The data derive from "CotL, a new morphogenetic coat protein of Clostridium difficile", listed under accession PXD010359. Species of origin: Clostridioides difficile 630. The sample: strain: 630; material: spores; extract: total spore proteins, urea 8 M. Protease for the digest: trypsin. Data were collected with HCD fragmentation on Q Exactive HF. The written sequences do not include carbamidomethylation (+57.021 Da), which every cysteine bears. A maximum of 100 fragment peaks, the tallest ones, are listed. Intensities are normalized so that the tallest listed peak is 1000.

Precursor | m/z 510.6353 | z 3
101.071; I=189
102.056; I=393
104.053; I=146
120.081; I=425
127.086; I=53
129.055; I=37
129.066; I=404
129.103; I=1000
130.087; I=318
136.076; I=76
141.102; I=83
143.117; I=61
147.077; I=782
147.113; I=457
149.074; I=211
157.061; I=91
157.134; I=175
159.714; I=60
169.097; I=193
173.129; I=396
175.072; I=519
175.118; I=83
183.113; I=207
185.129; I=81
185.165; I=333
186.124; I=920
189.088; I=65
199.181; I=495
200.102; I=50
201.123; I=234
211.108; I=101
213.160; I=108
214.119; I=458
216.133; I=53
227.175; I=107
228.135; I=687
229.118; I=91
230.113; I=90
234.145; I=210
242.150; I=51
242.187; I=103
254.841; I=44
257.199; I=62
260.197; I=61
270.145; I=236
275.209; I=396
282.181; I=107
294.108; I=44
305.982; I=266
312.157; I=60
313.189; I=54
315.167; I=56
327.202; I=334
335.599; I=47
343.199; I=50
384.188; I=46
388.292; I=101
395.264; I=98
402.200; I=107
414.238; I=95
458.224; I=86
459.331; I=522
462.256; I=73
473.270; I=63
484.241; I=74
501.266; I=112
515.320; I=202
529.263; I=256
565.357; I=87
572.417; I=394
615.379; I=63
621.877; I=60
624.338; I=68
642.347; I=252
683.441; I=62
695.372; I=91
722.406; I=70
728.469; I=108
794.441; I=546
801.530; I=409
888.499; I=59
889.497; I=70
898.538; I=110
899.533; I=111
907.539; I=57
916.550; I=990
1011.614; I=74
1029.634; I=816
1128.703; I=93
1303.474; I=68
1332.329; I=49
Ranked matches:
#1 SSLNVIDTQIAIKK - high
Chemical formula: C67H120N18O22
Theoretical neutral mass: 1528.8825 Da
Precursor mass error: +1.1 ppm
Intensity explained: 48%
Backbone bonds with an ion: 11 of 13
Source protein: Aspartate--ammonia ligase (asnA, Q183C9)
Position in protein: 11-24
Observed mass: 1528.884 Da
Peak labels:
imm Q 101.071
y1-H2O 129.103
y1-NH3 130.087
a2 147.077
y1 147.113
b2-H2O 157.061
b2 175.072
y2-H2O 257.199
b3-H2O 270.145
y2 275.209
int QIA 313.189
int SLN 315.167
int LNV 327.202
int TQI 343.199
b4-H2O 384.188
y3 388.292
b4 402.200
int SLNV 414.238
int IDTQ 458.224
y4 459.331
b5-NH3 484.241
b5 501.266
y9++ 515.320
y5 572.417
y11++ 621.877
y6-NH3 683.441
y7 801.530
y8-H2O 898.538
y8-H2O isotope 899.533
y8 916.550
y9-H2O 1011.614
y9 1029.634
y10 1128.703